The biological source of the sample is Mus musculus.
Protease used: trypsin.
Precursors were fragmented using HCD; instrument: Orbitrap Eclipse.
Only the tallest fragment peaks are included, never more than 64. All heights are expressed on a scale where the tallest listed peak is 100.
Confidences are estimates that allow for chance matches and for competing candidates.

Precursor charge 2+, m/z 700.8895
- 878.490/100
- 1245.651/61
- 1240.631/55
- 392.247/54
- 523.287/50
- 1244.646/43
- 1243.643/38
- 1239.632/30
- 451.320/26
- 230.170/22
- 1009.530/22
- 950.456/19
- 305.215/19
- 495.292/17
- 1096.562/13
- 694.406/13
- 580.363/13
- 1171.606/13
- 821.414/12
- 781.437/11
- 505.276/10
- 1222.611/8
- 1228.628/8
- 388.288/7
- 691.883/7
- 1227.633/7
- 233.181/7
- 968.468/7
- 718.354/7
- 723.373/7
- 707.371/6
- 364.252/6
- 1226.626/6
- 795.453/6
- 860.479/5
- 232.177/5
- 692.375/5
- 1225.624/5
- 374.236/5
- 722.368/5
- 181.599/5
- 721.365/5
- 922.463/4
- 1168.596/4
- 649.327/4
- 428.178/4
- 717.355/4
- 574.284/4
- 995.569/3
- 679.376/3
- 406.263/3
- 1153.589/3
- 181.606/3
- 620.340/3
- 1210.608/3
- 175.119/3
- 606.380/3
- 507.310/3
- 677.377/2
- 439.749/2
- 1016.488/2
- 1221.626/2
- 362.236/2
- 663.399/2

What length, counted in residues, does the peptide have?
7 residues long.

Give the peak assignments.
451.320 → y1 +K[TMTpro]
580.363 → y2 +E
694.406 → y3 +N
781.437 → y4 +S
878.490 → y5 +P
439.749 → y5^2
1009.530 → y6 +M
392.247 → b1 +[TMTpro]-S
523.287 → b2 +M
620.340 → b3 +P
707.371 → b4 +S
821.414 → b5 +N
950.456 → b6 +E
677.377 → y3-NH3
860.479 → y5-H2O
364.252 → a1
495.292 → a2
679.376 → a4
922.463 → a6
691.883 → parent-H2O^2
692.375 → parent-NH3^2
428.178 → int(PSNE)
305.215 → whole tag

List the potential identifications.
[TMTpro]-SMPSNEK[TMTpro]
How sure: very strong

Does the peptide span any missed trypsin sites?
Missed cleavages: none.